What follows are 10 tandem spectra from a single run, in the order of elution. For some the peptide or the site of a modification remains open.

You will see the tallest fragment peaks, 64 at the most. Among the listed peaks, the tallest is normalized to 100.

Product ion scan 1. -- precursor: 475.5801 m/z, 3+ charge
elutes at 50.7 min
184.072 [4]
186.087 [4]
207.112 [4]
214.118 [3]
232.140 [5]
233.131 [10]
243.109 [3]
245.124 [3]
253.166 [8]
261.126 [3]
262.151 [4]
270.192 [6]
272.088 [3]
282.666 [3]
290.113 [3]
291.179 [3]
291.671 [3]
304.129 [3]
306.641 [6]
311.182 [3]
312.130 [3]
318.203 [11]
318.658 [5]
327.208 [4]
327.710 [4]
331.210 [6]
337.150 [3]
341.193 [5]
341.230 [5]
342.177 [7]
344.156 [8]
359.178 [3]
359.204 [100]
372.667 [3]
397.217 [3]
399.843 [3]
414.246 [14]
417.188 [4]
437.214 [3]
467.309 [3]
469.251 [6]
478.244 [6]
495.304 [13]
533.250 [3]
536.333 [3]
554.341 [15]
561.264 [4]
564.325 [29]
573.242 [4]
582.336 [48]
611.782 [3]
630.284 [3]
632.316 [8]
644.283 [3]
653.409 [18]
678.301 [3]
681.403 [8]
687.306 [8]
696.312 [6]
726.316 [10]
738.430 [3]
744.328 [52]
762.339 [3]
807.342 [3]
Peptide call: LRAPGSVGGS[Dehydrated]SDPSR, 70%; else LRAPGSVGGSSD[Dehydrated]PSR, 10%; else LRAPGSVGGSS[Dehydrated]DPSR, 5%
Organism: Chlorobaculum tepidum
Annotation, taking the likeliest candidate: 184.072 -> internal GGS[Dehydrated] | 214.118 -> internal VGG | 245.124 -> y2-NH3 | 253.166 -> b2-NH3 | 262.151 -> y2 | 270.192 -> b2 | 272.088 -> internal S[Dehydrated]SD | 282.666 -> b6-H2O(2+) | 291.671 -> b6(2+) | 306.641 -> y6-H2O(2+) | 341.193 -> y3-H2O | 341.230 -> b3 | 342.177 -> y3-NH3 | 344.156 -> y7(2+) | 359.204 -> y3 | 372.667 -> y8(2+) | 467.309 -> a5 | 495.304 -> b5 | 554.341 -> a6 | 561.264 -> y5 | 564.325 -> b6-H2O | 582.336 -> b6 | 630.284 -> y6 | 653.409 -> a7 | 681.403 -> b7 | 687.306 -> y7 | 726.316 -> y8-H2O | 738.430 -> b8 | 744.328 -> y8

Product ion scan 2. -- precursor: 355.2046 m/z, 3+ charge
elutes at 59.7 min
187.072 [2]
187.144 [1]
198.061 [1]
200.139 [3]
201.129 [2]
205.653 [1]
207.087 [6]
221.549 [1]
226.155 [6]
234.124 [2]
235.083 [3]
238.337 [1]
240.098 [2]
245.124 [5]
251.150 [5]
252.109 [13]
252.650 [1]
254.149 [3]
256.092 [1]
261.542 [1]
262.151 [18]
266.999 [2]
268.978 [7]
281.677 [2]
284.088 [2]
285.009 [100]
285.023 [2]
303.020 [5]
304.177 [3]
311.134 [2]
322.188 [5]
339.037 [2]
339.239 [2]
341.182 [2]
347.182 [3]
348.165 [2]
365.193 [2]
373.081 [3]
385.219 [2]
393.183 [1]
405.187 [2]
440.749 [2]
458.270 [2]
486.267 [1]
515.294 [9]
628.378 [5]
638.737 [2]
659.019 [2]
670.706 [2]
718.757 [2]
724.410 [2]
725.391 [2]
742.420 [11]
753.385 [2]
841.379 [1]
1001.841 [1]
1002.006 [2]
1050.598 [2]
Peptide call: AIHNIGT[Dehydrated]ISR, 85%
Modified residues: dehydration on T7
Backbone bonds with an ion: 5 of 9
Organism: Chlorobaculum tepidum
Annotation: 245.124 -> y2-NH3 | 254.149 -> internal IGT[Dehydrated] | 262.151 -> y2 | 304.177 -> b3-H2O | 322.188 -> b3 | 341.182 -> internal GT[Dehydrated]IS | 365.193 -> internal IHN | 458.270 -> y4 | 515.294 -> y5 | 628.378 -> y6 | 724.410 -> y7-H2O | 725.391 -> y7-NH3 | 742.420 -> y7

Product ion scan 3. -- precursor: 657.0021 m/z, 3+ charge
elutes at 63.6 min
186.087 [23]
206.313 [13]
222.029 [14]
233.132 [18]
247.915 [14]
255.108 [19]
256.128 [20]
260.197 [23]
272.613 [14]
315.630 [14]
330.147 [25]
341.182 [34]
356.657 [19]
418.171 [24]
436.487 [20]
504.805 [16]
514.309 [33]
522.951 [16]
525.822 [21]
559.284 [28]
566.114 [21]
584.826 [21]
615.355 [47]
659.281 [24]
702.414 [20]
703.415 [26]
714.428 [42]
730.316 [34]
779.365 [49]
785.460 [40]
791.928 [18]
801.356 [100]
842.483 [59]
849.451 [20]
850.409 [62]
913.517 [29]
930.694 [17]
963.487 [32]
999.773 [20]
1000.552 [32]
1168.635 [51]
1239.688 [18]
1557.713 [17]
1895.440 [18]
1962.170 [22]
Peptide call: M[Oxidation]S[Dehydrated]SLGQGAAPASAGAVTGGKPR, 20%; else M[Oxidation]SS[Dehydrated]LGQGAAPASAGAVTGGKPR, 20%
Annotation, taking the likeliest candidate: 186.087 -> internal GQ | 256.128 -> internal PAS | 514.309 -> y5 | 584.826 -> y13(2+) | 615.355 -> y6 | 659.281 -> b7 | 714.428 -> y7 | 730.316 -> b8 | 785.460 -> y8 | 801.356 -> b9 | 842.483 -> y9 | 913.517 -> y10 | 1000.552 -> y11 | 1168.635 -> y13 | 1239.688 -> y14

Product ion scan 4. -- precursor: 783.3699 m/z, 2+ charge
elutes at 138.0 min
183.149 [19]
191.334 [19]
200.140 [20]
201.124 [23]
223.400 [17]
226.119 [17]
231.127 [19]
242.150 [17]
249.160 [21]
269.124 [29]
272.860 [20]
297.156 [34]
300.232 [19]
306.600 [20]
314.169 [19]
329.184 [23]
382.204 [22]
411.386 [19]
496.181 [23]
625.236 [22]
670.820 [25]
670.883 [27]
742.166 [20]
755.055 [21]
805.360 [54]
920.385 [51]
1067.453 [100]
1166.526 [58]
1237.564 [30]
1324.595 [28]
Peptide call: GAISAVFN[Deamidated]SWNNER, 90%
Modified residues: deamidation on N8
Backbone bonds with an ion: 6 of 13
Organism: Chlorobaculum tepidum
Annotation: 201.124 -> internal IS | 242.150 -> b3 | 329.184 -> b4 | 382.204 -> b5-H2O | 805.360 -> y6 | 920.385 -> y7 | 1067.453 -> y8 | 1166.526 -> y9 | 1237.564 -> y10 | 1324.595 -> y11

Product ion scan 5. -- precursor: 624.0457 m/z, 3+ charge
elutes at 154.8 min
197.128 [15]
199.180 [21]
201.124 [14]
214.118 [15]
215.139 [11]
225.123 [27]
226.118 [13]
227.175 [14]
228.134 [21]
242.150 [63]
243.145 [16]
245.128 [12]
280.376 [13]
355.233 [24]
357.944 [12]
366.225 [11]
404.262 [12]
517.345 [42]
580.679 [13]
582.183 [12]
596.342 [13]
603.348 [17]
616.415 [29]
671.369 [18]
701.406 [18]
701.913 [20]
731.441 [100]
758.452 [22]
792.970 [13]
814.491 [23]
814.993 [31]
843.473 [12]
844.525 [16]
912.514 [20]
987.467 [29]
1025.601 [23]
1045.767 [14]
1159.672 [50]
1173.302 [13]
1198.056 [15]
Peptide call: LQLINKSDLIDVLTRK picked at isotope +1, 99%
Modified residues: none
Backbone bonds with an ion: 10 of 15
Organism: Chlorobaculum tepidum
Annotation: 197.128 -> internal LT-H2O | 199.180 -> internal LI-CO | 215.139 -> internal LT | 225.123 -> b2-NH3 | 227.175 -> internal LI | 228.134 -> internal IN | 242.150 -> b2 | 243.145 -> internal NK | 355.233 -> b3 | 366.225 -> y6(2+) | 404.262 -> y3 | 517.345 -> y4 | 616.415 -> y5 | 701.406 -> y12(2+) | 701.913 -> y12(2+) isotope | 731.441 -> y6 | 814.491 -> y14(2+) | 814.993 -> y14(2+) isotope | 844.525 -> y7 | 912.514 -> b8 | 1025.601 -> b9 | 1159.672 -> y10

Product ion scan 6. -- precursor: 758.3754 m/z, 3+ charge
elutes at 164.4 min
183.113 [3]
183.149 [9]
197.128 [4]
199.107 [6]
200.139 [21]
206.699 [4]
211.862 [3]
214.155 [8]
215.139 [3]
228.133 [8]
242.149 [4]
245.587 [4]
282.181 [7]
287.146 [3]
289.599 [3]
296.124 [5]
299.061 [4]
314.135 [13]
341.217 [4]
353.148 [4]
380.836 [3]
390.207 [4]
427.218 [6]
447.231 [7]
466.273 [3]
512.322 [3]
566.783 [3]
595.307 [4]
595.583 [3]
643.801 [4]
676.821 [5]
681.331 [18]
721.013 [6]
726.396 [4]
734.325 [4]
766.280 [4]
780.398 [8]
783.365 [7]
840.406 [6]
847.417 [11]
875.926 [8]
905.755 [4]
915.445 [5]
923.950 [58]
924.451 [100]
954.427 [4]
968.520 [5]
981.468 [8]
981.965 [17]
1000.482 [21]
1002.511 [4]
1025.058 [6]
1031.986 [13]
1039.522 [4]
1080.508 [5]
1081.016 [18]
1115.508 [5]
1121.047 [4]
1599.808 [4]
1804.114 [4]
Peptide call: IPTDPAIVSEIDGYVSFGSQR + a sodium ion in place of a proton (+21.982 Da) (site open), 90%
Organism: Chlorobaculum tepidum
Annotation: 183.149 -> a2 | 282.181 -> internal PAI | 296.124 -> internal PTD-H2O | 314.135 -> internal PTD | 390.207 -> y3 | 427.218 -> b4 | 447.231 -> y4 | 595.307 -> b6 | 681.331 -> y6 | 780.398 -> y7 | 783.365 -> y14(2+) | 923.950 -> y17(2+) | 924.451 -> y17(2+) isotope | 981.468 -> y18(2+) | 981.965 -> y18(2+) isotope | 1000.482 -> y9 | 1031.986 -> y19(2+) | 1080.508 -> y20(2+) | 1115.508 -> y10

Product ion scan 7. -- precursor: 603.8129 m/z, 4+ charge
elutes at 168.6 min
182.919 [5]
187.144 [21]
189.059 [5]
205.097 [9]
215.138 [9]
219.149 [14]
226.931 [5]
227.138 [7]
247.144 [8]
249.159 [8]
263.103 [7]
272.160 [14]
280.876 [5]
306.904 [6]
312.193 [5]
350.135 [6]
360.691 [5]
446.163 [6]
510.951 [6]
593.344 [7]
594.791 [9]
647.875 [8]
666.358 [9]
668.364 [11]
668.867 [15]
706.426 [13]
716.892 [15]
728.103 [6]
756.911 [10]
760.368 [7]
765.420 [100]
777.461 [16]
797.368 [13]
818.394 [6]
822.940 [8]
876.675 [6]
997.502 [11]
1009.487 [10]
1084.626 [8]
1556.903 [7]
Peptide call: TAVFGGSFDPPHNGHLALSLFAR picked at isotope +1, 90%
Modified residues: none
Backbone bonds with an ion: 9 of 22
Organism: Chlorobaculum tepidum
Annotation: 205.097 -> internal FG | 219.149 -> internal VF-CO | 247.144 -> internal VF | 263.103 -> internal FD | 272.160 -> b3 | 350.135 -> internal SFD | 593.344 -> y5 | 668.364 -> y12(2+) | 668.867 -> y12(2+) isotope | 706.426 -> y6 | 716.892 -> y13(2+) | 756.911 -> y14-NH3(2+) | 765.420 -> y14(2+) | 777.461 -> y7 | 822.940 -> y15(2+) | 1084.626 -> y10

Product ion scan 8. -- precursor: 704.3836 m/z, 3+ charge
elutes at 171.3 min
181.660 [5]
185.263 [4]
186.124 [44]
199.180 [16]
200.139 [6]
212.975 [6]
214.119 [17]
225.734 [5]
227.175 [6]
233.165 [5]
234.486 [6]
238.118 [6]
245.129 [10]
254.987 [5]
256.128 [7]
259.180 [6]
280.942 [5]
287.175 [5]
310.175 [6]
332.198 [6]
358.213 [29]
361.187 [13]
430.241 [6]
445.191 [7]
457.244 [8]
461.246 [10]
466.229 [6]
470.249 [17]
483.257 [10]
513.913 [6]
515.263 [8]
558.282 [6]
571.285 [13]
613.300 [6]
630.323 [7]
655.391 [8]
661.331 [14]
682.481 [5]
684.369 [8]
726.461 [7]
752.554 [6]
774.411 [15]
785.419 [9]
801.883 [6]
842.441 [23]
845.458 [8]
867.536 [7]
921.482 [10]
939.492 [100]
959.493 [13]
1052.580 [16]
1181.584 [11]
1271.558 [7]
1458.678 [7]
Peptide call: NVFTAQLAGGVLPGTINFYK picked at isotope +1, 99%
Modified residues: none
Backbone bonds with an ion: 14 of 19
Organism: Chlorobaculum tepidum
Annotation: 186.124 -> a2 | 214.119 -> b2 | 238.118 -> internal PGT-H2O | 256.128 -> internal PGT | 310.175 -> y2 | 361.187 -> b3 | 457.244 -> y3 | 461.246 -> y8-H2O(2+) | 470.249 -> y8(2+) | 483.257 -> internal PGTIN | 515.263 -> b5-H2O | 571.285 -> y4 | 630.323 -> internal PGTINF | 661.331 -> b6 | 684.369 -> y5 | 774.411 -> b7 | 785.419 -> y6 | 842.441 -> y7 | 845.458 -> b8 | 921.482 -> y8-H2O | 939.492 -> y8 | 959.493 -> b10 | 1052.580 -> y9

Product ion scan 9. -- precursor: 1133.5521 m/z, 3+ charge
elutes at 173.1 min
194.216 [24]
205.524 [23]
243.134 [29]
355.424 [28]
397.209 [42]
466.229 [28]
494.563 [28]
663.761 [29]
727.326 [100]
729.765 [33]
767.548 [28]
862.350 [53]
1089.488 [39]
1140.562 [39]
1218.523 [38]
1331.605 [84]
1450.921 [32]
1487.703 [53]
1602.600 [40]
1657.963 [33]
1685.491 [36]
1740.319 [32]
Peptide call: ELATS[Dehydrated]NEIKGDVTTLEDLGVIENLREQEDEG, 20%; else ELAT[Dehydrated]SNEIKGDVTTLEDLGVIENLREQEDEG, 10%
Annotation, taking the likeliest candidate: 243.134 -> b2 | 397.209 -> b4-H2O | 466.229 -> b5-H2O | 727.326 -> b7 | 862.350 -> y7 | 1089.488 -> y9 | 1140.562 -> b11 | 1218.523 -> y10 | 1331.605 -> y11 | 1487.703 -> y13

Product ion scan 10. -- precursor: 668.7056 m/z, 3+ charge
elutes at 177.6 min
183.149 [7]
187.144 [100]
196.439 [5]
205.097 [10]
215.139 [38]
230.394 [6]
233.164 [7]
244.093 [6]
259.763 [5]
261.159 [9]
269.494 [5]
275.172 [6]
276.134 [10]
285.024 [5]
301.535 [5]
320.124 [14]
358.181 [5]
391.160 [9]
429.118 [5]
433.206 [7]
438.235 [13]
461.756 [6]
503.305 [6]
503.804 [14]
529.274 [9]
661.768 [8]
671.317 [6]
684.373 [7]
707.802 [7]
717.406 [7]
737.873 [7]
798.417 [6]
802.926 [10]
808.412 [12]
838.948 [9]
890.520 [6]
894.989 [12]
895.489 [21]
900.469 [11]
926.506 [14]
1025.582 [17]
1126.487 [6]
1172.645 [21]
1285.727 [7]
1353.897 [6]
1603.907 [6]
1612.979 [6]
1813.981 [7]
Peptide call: TLLAGDFLFVNKFVYGAK picked at isotope +1, 99%
Modified residues: none
Backbone bonds with an ion: 9 of 17
Organism: Chlorobaculum tepidum
Annotation: 187.144 -> a2 | 215.139 -> b2 | 233.164 -> internal FL-CO | 244.093 -> internal AGD | 261.159 -> internal FL | 275.172 -> y3 | 320.124 -> internal GDF | 391.160 -> internal AGDF | 433.206 -> internal GDFL | 438.235 -> y4 | 684.373 -> y6 | 802.926 -> y14(2+) | 894.989 -> y16(2+) | 895.489 -> y16(2+) isotope | 926.506 -> y8 | 1025.582 -> y9 | 1172.645 -> y10 | 1285.727 -> y11

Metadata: Taxonomy: Chlorobaculum tepidum TLS. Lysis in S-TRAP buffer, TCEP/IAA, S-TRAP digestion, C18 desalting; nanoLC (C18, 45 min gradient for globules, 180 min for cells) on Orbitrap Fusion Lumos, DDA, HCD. The sample: material: whole cell lysate; time: 40 hours post incubation. The enzyme used for digestion was trypsin. The experiment used HCD for fragmentation.